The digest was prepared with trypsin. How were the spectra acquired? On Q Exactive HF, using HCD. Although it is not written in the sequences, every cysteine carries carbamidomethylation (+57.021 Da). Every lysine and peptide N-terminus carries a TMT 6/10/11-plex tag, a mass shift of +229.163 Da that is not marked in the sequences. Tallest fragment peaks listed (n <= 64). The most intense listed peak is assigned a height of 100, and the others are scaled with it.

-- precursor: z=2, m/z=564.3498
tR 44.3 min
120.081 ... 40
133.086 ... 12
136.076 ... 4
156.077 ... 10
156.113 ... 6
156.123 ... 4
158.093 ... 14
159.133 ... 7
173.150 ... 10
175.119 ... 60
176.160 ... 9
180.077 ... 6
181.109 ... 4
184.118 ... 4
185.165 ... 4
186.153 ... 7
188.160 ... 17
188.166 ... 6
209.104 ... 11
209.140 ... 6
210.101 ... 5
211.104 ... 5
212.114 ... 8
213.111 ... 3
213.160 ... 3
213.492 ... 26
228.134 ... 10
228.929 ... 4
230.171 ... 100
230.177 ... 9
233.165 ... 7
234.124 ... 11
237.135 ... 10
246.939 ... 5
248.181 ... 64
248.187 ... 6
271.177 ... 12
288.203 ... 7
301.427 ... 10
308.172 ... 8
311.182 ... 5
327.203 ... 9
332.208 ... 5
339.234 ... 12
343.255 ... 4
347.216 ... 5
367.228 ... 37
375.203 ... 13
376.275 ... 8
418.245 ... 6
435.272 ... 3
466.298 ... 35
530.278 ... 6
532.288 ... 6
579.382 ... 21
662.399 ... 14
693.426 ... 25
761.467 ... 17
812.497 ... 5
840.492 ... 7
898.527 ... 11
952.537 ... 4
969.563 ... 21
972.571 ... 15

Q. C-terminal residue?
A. Arginine, symbol R.

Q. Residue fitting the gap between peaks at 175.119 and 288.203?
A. Spacing 113.084 -> leucine or isoleucine (L/I), residue mass 113.084.

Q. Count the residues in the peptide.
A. The peptide has 7 residues.

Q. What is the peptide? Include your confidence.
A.
1) HVLNFLR - confident

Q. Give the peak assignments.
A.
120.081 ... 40 [immonium F]
133.086 ... 12 [unassigned]
136.076 ... 4 [unassigned]
156.077 ... 10 [unassigned]
156.113 ... 6 [unassigned]
156.123 ... 4 [unassigned]
158.093 ... 14 [y1-NH3]
159.133 ... 7 [unassigned]
173.150 ... 10 [unassigned]
175.119 ... 60 [y1]
176.160 ... 9 [unassigned]
180.077 ... 6 [unassigned]
181.109 ... 4 [unassigned]
184.118 ... 4 [unassigned]
185.165 ... 4 [unassigned]
186.153 ... 7 [unassigned]
188.160 ... 17 [unassigned]
188.166 ... 6 [unassigned]
209.104 ... 11 [unassigned]
209.140 ... 6 [unassigned]
210.101 ... 5 [unassigned]
211.104 ... 5 [unassigned]
212.114 ... 8 [unassigned]
213.111 ... 3 [unassigned]
213.160 ... 3 [unassigned]
213.492 ... 26 [unassigned]
228.134 ... 10 [unassigned]
228.929 ... 4 [unassigned]
230.171 ... 100 [tag ion]
230.177 ... 9 [unassigned]
233.165 ... 7 [unassigned]
234.124 ... 11 [unassigned]
237.135 ... 10 [unassigned]
246.939 ... 5 [unassigned]
248.181 ... 64 [unassigned]
248.187 ... 6 [unassigned]
271.177 ... 12 [y2-NH3]
288.203 ... 7 [y2]
301.427 ... 10 [unassigned]
308.172 ... 8 [unassigned]
311.182 ... 5 [unassigned]
327.203 ... 9 [VLN internal]
332.208 ... 5 [unassigned]
339.234 ... 12 [a1]
343.255 ... 4 [unassigned]
347.216 ... 5 [b4^2+]
367.228 ... 37 [b1]
375.203 ... 13 [LNF internal]
376.275 ... 8 [unassigned]
418.245 ... 6 [y3-NH3]
435.272 ... 3 [y3]
466.298 ... 35 [b2]
530.278 ... 6 [unassigned]
532.288 ... 6 [y4-NH3]
579.382 ... 21 [b3]
662.399 ... 14 [y5]
693.426 ... 25 [b4]
761.467 ... 17 [y6]
812.497 ... 5 [a5]
840.492 ... 7 [b5]
898.527 ... 11 [unassigned]
952.537 ... 4 [unassigned]
969.563 ... 21 [unassigned]
972.571 ... 15 [unassigned]

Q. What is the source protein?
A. BTB/POZ domain-containing protein KCTD4 (Kctd4, Q9D7X1), residues 88 to 94.

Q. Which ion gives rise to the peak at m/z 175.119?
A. The peak at m/z 175.119 is y1: the last residue (R), charge 1+.

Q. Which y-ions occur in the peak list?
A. y1, y2, y3, y5 and y6.

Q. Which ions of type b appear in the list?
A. b1, b2, b3, b4 and b5.